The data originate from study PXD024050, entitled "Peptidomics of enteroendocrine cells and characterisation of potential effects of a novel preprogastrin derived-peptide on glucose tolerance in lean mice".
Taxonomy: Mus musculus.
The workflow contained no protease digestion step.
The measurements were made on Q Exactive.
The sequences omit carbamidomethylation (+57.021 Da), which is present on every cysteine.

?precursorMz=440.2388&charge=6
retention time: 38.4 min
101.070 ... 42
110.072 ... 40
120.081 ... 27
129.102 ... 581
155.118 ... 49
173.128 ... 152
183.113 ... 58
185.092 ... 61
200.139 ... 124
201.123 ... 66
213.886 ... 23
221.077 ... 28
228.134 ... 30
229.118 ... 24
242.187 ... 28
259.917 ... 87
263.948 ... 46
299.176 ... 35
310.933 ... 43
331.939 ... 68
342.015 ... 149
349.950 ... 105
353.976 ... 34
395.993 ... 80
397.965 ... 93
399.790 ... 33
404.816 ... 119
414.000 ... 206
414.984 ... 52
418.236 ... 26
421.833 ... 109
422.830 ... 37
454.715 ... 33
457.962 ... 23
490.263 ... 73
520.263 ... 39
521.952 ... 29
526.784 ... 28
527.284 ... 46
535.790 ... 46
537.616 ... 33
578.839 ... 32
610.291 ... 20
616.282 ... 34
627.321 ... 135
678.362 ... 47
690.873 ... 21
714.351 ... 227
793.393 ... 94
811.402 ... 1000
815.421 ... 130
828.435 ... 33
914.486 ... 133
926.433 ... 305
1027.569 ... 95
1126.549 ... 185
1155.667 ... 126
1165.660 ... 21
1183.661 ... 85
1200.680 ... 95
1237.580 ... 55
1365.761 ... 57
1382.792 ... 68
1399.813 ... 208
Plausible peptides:
1. KAPSGRMSVLKNLQSLDPSHRISD, 99%
Chemical formula: C111H190N36O36S; Monoisotopic mass: 2635.3864 Da; Bond coverage: 15 of 23; Taxon: Mus musculus; Precursor neutral mass: 2635.389 Da; Order taken from the database: K1-A2, P3-R6, M7-S8, N12-L13, R21-I22, S23-D24
What each peak is: imm. Q (101.070), imm. H (110.072), SL-CO internal (173.128), b2-NH3 (183.113), PS internal (185.092), b2 (200.139), SL internal (201.123), y2 (221.077), NL internal (228.134), LD internal (229.118), LK internal (242.187), b6++ (299.176), y8-H2O++ (454.715), y4 (490.263), y9++ (520.263), y5-NH3 (610.291), PSGRMS internal (616.282), y5 (627.321), y6 (714.351), y7-H2O (793.393), y7 (811.402), b8 (815.421), b9 (914.486), y8 (926.433), b10 (1027.569), y10 (1126.549), b11 (1155.667), y11-NH3 (1237.580), b13-NH3 (1365.761), b13 (1382.792)